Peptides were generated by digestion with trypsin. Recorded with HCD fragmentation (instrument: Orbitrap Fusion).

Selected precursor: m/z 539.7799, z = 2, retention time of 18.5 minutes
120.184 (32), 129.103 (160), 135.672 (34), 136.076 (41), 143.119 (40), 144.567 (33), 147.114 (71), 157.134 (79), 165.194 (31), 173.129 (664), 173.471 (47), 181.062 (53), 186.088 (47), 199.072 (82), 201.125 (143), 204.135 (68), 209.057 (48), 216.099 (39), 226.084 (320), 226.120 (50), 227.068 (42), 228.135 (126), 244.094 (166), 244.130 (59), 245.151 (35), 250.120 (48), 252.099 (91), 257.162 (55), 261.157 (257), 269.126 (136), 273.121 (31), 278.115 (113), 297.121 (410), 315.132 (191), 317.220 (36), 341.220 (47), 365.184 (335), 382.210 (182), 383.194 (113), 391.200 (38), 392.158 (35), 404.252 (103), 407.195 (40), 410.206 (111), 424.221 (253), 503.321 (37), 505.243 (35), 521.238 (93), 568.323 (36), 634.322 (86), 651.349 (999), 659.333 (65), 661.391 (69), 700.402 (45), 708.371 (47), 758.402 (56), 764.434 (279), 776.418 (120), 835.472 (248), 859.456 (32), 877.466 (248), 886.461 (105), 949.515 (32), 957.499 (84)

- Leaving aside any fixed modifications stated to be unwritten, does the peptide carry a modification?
  Nope.

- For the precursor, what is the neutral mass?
  Taking the proton mass 1.00728 off the m/z and then multiplying by 2 gives 1077.545 Da.

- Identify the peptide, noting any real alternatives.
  {"ENAILNYNK": 0.99}

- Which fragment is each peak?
  129.103: y1-H2O | 136.076: imm. Y | 147.114: y1 | 186.088: internal NA | 216.099: a2 | 226.084: b2-H2O | 227.068: b2-NH3 | 228.135: internal LN | 244.094: b2 | 244.130: y2-NH3 | 250.120: internal NY-CO | 261.157: y2 | 278.115: internal NY | 297.121: b3-H2O | 315.132: b3 | 341.220: internal ILN | 391.200: internal LNY | 392.158: internal NYN | 407.195: y3-NH3 | 410.206: b4-H2O | 424.221: y3 | 505.243: internal LNYN | 521.238: y4-NH3 | 634.322: y5-NH3 | 651.349: y5 | 764.434: y6 | 835.472: y7 | 949.515: y8
Apparently also in the isolation window: SITNGTVSIGK, 2+, precursor 538.80. Ions: 201.125: b2 | 204.135: y2 | 317.220: y3 | 404.252: y4 | 503.321: y5 | 661.391: y7